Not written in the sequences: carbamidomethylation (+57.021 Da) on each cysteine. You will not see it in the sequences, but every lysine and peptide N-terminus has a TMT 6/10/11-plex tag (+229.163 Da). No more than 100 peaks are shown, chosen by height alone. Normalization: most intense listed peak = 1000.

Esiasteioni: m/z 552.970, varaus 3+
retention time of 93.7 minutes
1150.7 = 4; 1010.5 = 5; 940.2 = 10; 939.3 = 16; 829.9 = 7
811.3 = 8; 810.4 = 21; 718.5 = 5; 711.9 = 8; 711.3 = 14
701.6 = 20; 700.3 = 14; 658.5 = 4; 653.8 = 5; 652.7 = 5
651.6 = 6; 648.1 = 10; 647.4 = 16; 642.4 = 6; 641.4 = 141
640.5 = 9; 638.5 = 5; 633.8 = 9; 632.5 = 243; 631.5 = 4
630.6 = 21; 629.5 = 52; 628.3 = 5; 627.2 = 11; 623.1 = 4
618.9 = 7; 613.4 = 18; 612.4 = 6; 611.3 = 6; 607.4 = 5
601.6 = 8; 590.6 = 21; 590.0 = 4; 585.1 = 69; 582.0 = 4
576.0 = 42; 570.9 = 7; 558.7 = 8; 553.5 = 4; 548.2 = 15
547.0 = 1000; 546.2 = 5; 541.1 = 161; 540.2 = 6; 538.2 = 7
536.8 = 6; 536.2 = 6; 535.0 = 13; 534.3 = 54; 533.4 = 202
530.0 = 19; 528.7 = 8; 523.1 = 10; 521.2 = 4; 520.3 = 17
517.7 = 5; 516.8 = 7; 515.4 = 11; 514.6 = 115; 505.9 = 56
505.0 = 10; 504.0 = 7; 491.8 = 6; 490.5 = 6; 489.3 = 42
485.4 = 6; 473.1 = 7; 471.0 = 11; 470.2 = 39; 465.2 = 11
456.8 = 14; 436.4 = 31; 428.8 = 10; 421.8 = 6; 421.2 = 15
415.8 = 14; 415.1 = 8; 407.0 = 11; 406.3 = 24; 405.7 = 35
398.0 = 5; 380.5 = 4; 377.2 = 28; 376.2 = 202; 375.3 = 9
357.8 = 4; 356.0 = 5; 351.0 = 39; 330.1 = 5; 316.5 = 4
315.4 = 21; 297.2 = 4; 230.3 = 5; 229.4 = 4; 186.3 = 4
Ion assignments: [(351.0, "y5-H2O++"), (376.2, "y1"), (377.2, "y1 isotope"), (405.7, "b5++"), (470.2, "b6++"), (489.3, "y2"), (490.5, "y2 isotope"), (505.9, "b7++"), (514.6, "y8-H2O++"), (547.0, "prec-H2O+++"), (576.0, "b9-H2O++"), (585.1, "b9++"), (590.6, "y3"), (629.5, "y4-H2O"), (630.6, "y4-H2O isotope"), (632.5, "b10-H2O++"), (641.4, "b10++"), (810.4, "b5"), (811.3, "b5 isotope")]
Proposed peptides:
* SQS(+79.97)VVEAGTLK (prob. 55%)
* S(+79.97)QSVVEAGTLK (prob. 45%)
These differ only in where the modification sits.
Measured neutral mass: 1655.888 Da

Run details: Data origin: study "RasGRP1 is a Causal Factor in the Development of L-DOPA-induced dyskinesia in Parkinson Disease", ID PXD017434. Organism(s): Mus musculus. Sample details: material: striatum; treatment: L-DOPA; extract: phosphopeptide enrichment (Fe-NTA). The enzyme used for digestion was trypsin. Fragmentation: CID; instrument: Orbitrap Fusion. Expect fragment mass errors of up to 0.5 m/z.